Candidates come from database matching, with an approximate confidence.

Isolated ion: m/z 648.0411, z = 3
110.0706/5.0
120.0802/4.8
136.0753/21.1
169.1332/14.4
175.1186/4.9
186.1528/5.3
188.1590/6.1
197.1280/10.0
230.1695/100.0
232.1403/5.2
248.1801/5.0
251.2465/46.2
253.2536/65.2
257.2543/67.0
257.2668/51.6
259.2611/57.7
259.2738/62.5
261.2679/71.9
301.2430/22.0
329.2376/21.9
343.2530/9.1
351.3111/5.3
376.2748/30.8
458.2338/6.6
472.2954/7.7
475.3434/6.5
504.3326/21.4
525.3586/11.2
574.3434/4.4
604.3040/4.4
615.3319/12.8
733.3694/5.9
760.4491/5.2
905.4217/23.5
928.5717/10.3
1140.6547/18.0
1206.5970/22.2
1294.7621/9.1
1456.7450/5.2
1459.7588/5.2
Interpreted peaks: 175.1186 y1, 232.1403 y2, 458.2338 y4, 928.5717 y6, 1140.6547 y8, 329.2376 b1, 525.3586 b3, 301.2430 a1, 136.0753 Imm-Y, 230.1695 intact tag
Possible peptides:
1) [TMT6plex]-VPVYNPDIK[TMT6plex]PEGR - 0.90
Modifications: a TMT 6/10/11-plex tag on the N-terminus and a TMT 6/10/11-plex tag on K9 | Chemical formula: C83[13C]8H146N20[15N]2O24 | Theoretical neutral mass: 1941.1089 Da | Precursor error: -3.8 ppm | Matched intensity: 25% | Cleavages seen: 7 of 12 | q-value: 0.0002 | Protein's organism: Mytilus galloprovincialis | Observed mass: 1941.101 Da | Residues the ladder does not order: P2-V3, Y4-N5, P6-D7, I8-K9, P10-E11

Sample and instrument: Taxon: Mytilus galloprovincialis. The study tests how two cryoprotectants, dimethyl sulfoxide and ethylene glycol, affect Mediterranean mussel oocytes, either alone with flash freezing or followed by monitored slow freezing, against seawater controls. Oocytes from four females were split into five treatments. The 20 samples were TMT-labelled and pooled, so each run holds a mix of conditions. The sample: material: oocytes; multiplexed conditions: seawater control, DMSO 1.5 M, ethylene glycol 1.5 M, each cryoprotectant with flash freezing or monitored slow freezing; fraction: 5. The proteins underwent trypsin digestion. Instrument for these spectra: LTQ Orbitrap Elite.